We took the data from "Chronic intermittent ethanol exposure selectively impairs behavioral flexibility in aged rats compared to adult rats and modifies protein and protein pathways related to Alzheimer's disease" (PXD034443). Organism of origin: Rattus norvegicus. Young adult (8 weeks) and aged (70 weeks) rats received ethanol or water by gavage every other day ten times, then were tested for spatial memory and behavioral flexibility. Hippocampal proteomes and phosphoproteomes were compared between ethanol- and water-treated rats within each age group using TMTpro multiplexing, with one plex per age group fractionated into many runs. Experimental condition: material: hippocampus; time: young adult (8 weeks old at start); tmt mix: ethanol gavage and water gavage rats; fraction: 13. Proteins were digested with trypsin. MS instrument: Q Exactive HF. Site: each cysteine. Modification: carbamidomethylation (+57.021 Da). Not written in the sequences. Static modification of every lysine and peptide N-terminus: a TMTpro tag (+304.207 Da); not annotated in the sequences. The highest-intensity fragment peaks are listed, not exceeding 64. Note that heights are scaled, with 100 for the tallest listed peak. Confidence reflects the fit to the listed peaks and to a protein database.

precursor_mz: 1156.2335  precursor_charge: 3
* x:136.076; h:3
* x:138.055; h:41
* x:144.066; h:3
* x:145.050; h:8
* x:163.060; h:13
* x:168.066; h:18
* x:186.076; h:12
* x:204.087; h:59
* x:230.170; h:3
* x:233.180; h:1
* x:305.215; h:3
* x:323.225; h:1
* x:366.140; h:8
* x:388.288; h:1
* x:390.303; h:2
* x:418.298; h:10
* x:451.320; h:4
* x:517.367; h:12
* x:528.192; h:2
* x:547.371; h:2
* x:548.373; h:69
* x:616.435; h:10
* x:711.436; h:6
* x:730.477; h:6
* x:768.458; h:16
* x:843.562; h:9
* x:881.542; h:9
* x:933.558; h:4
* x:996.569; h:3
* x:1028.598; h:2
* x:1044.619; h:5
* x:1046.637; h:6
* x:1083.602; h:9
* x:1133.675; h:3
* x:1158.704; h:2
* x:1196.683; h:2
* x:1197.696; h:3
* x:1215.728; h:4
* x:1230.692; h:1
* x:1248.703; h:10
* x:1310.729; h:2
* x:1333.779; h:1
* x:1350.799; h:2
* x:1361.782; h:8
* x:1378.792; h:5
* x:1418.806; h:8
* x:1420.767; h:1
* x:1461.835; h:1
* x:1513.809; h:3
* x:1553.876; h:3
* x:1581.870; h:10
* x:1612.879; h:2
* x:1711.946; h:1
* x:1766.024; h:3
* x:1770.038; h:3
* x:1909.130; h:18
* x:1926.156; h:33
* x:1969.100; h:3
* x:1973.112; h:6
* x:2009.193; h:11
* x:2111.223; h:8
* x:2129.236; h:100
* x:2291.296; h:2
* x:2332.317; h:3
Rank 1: LVVN(HexNAc2Hex7)ISDLGYPK
ID confidence: 90%
Chemical formula: C135[13C]14H246N18[15N]4O69
Share of listed intensity explained: 76%
Bonds covered: 11 of 11
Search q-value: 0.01
Protein: Protocadherin 9 (Pcdh9, A0A8I5ZK96)
Protein positions: 751-762
Interpreted peaks:
ion	m/z
Y immonium	136.08
ox HexNAc fragment	138.06
ox HexNAc fragment	144.07
ox HexNAc-2H2O	168.07
ox HexNAc-H2O	186.08
ox HexNAc	204.09
cleaved tag	305.22
ox HexHexNAc	366.14
a1	390.30
b1	418.30
y1	451.32
b2	517.37
ox Hex2HexNAc	528.19
y2	548.37
b3	616.44
y3	711.44
b4	730.48
y4	768.46
b5	843.56
y5	881.54
y6	996.57
b7-NH3	1028.60
y7	1083.60
b8	1158.70
y8	1196.68
b9	1215.73
y9	1310.73
a10	1350.80
b10	1378.79
Y0	1926.16
Y1	2129.24
Y2	2332.32